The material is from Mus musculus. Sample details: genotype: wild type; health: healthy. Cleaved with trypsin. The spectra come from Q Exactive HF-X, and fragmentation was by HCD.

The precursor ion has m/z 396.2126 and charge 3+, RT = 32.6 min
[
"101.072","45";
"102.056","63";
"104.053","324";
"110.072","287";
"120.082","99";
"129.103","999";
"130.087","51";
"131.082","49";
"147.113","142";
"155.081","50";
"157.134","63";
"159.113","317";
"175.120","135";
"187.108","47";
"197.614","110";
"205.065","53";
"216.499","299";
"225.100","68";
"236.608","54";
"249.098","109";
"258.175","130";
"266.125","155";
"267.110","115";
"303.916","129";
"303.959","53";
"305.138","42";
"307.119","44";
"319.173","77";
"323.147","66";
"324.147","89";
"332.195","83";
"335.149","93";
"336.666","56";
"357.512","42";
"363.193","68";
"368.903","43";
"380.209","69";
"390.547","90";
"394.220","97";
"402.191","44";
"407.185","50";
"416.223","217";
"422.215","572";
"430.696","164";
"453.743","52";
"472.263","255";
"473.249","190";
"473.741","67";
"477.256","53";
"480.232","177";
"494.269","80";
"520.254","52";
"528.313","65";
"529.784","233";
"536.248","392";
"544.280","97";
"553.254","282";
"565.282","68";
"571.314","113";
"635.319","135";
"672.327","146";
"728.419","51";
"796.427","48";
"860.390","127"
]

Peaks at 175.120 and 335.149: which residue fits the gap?
A gap of 160.029 fits cysteine (C) with carbamidomethylation, residue mass 160.031.

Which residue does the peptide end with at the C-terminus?
Arginine (R)

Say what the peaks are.
y(1) +R 175.120, y(2) +C[+57.0215] 335.149, y(3)²⁺ +H 236.608, y(5) +TV 672.327, y(5)²⁺ 336.666, y(6)²⁺ +M 402.191, y(7) +G 860.390, y(7)²⁺ 430.696, y(8)²⁺ +V 480.232, y(9)²⁺ +K 544.280, immonium M 104.053, immonium H 110.072

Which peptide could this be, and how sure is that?
VKVGMTVHC[+57.0215]R
Probability correct: 0.99

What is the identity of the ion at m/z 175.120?
It is y(1) at m/z 175.120: the last residue (R), charge 1+.

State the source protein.
Transcription elongation factor SPT6 (Supt6h, Q62383), residues 1257 to 1266 (other genes whose proteins hold it: 1).

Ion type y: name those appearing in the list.
y1, y2, y3, y5, y6, y7, y8 and y9.